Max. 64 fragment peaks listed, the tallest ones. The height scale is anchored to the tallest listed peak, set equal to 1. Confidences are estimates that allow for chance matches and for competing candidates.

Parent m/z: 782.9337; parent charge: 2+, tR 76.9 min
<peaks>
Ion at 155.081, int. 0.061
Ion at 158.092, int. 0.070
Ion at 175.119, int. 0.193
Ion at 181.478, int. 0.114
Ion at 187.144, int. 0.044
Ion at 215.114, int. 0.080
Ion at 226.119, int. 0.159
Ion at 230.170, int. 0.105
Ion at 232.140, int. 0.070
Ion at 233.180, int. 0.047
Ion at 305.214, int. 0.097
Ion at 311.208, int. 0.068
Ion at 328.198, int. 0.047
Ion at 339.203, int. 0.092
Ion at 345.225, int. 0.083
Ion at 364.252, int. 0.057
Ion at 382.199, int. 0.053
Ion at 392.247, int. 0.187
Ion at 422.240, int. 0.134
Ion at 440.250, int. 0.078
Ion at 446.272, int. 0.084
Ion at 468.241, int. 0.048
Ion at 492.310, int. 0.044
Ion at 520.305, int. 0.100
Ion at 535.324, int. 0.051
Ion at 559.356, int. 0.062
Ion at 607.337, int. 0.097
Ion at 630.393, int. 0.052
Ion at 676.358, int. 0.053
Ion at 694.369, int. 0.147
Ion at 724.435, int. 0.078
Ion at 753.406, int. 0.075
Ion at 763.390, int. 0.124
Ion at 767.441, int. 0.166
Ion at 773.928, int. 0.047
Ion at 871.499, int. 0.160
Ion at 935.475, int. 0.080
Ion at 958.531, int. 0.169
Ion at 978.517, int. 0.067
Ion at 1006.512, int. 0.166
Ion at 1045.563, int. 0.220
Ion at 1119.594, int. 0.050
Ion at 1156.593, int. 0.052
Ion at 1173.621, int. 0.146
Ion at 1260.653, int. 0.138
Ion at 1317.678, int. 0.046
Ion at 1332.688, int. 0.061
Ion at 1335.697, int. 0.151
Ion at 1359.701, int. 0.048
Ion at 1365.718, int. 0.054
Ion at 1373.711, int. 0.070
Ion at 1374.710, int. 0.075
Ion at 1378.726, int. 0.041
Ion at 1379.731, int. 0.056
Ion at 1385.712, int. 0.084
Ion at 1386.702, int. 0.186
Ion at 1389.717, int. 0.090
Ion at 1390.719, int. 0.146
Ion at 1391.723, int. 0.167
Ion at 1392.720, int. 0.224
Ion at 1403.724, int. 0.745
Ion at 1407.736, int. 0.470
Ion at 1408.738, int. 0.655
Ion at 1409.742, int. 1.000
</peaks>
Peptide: (+304.21)-SQSSSPGALTLGR
Probability correct: 0.99
Mods: a TMTpro tag on the N-terminus
Elemental formula: C59[13C]7H114N18[15N]2O23
Calculated mass: 1563.8541 Da
Precursor error: -0.8 ppm
Cleavages seen: 10 of 12
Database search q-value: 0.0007
Peak identities:
mz,ion
1045.563,y11
175.119,y1
392.247,b1
958.531,y10
1006.512,b8
767.441,y8-NH3
871.499,y9
226.119,int PGA
694.369,b4
1173.621,y12
763.390,b5-H2O
520.305,b2
607.337,b3
305.214,intact tag
339.203,int PGAL
446.272,y4
345.225,y3
215.114,y2-NH3
935.475,b7
440.250,int PGALT
1374.710,b12-NH3 M+1
232.140,y2
1373.711,b12-NH3
158.092,y1-NH3
978.517,a8
559.356,y5
364.252,a1
676.358,b4-H2O
630.393,y6
1156.593,y12-NH3
1119.594,b9
773.928,p-H2O++
328.198,y3-NH3
492.310,a2

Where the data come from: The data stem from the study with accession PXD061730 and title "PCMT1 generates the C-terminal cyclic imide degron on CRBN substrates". The study's record names Homo sapiens and Mus musculus. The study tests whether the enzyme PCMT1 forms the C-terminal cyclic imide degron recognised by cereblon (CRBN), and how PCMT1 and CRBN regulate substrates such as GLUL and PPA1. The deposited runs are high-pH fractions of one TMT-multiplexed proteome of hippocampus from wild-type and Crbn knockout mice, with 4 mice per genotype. Conditions of this sample: run type: fraction series; material: hippocampus; tmt channels: wild type and Crbn knockout mice (4 each); fraction: 10. Proteins were digested with trypsin. The fragmentation method was HCD, and the measurements were made on Orbitrap Eclipse.